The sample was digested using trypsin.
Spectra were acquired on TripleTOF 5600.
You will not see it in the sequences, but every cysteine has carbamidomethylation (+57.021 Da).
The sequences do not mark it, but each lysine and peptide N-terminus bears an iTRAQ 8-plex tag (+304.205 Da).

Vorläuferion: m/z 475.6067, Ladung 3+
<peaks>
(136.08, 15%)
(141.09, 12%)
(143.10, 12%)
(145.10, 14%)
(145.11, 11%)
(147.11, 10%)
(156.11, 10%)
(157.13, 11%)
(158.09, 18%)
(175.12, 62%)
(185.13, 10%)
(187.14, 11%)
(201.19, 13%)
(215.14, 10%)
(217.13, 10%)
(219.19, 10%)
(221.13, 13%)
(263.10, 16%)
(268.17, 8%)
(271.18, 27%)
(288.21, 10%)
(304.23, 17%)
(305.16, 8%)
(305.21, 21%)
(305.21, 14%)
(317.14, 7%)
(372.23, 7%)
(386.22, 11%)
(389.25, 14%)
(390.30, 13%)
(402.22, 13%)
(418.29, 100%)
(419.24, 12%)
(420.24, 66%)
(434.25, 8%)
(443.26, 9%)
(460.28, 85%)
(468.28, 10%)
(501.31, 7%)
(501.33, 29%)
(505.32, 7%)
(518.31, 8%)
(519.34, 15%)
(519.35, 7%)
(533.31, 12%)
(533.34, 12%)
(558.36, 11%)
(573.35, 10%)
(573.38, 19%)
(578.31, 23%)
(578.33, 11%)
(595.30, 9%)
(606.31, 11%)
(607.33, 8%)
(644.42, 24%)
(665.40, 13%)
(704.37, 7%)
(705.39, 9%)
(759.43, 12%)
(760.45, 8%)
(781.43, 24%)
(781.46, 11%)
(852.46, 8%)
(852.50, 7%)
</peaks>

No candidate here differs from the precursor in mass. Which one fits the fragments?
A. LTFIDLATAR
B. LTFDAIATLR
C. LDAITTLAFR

Which one? B, LTFDAIATLR. Matching the b and y ions to the spectrum gives 4 for A, 11 for B and 3 for C.

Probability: 0.99
Peak assignments:
  175.12 y(1)+
  288.21 y(2)+
  389.25 y(3)+
  460.28 y(4)+
  573.38 y(5)+
  644.42 y(6)+
  759.43 y(7)+
  418.29 b(1)+
  519.34 b(2)+
  781.43 b(4)+
  852.46 b(5)+
  158.09 y(1)-NH3+
  271.18 y(2)-NH3+
  372.23 y(3)-NH3+
  443.26 y(4)-NH3+
  501.33 b(2)-H2O+
  390.30 a(1)+
  185.13 AI internal
  187.14 TL-CO internal
  215.14 TL internal
  263.10 FD internal
  305.21 tag ion